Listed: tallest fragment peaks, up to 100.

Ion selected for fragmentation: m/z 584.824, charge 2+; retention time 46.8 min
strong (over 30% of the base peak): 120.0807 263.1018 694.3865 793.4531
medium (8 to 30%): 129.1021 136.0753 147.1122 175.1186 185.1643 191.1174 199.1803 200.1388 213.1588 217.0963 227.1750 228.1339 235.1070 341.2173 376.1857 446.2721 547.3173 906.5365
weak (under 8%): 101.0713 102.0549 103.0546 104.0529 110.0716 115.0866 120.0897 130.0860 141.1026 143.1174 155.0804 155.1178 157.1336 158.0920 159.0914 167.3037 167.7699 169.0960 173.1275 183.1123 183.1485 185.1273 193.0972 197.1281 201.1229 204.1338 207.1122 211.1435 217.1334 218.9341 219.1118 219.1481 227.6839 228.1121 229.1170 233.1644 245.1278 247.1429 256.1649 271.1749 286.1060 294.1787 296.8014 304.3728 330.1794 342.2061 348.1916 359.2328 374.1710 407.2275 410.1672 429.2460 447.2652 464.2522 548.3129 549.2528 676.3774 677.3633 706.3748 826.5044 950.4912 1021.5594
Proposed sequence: FDIVFTSALR [0.90]
Elemental formula: C55H85N13O15
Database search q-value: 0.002
Precursor neutral mass: 1167.633 Da
Order not fixed by the main ion series: S7-L9
Fragment annotation: 120.0807 -> imm. F, 694.3865 -> y6, 263.1018 -> b2, 793.4531 -> y7, 175.1186 -> y1, 185.1643 -> IV-CO internal, 547.3173 -> y5, 376.1857 -> b3, 235.1070 -> a2, 906.5365 -> y8, 446.2721 -> y4, 213.1588 -> IV internal, 1021.5594 -> y9, 201.1229 -> DI-CO internal, 185.1273 -> AL internal, 348.1916 -> a3, 271.1749 -> y2-NH3, 157.1336 -> AL-CO internal, 219.1481 -> VF-CO internal, 429.2460 -> y4-NH3, 229.1170 -> DI internal, 677.3633 -> y6-NH3, 158.0920 -> y1-NH3, 247.1429 -> VF internal, 676.3774 -> y6-H2O

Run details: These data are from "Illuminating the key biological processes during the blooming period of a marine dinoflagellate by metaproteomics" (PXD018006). The origin of the sample is Prorocentrum donghaiense. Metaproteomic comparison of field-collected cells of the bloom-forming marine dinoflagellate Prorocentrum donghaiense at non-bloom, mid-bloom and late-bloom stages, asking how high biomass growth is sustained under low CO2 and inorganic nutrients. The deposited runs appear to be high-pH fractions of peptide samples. Proteins were subjected to digestion with trypsin. Acquisition details: instrument Q Exactive HF, fragmentation HCD.